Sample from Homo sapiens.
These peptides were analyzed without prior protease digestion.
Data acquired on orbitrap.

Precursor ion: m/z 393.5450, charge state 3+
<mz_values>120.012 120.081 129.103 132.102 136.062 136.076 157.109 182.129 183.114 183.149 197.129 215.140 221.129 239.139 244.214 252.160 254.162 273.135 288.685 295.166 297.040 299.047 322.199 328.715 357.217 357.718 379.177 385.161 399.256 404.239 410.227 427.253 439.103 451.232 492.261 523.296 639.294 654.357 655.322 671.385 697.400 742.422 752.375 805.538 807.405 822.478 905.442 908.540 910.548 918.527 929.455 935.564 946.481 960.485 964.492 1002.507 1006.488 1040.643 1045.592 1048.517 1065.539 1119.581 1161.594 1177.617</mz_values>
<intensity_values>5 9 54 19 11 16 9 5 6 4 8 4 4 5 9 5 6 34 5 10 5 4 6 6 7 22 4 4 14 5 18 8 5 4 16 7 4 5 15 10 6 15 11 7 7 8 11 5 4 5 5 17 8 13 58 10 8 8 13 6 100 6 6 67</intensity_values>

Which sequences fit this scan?
RRNPYCRTL - 99%

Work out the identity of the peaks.
132.102,y(1)
136.076,Imm-Y
157.109,b(2)^2
215.140,y(2)-H2O
399.256,a(3)
410.227,b(3)-NH3
427.253,b(3)
492.261,y(4)
655.322,y(5)
752.375,y(6)
929.455,b(7)-NH3
946.481,b(7)

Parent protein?
Transmembrane protein 33 (TMEM33, P57088), residues 199 to 207.

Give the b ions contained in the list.
b2, b3 and b7.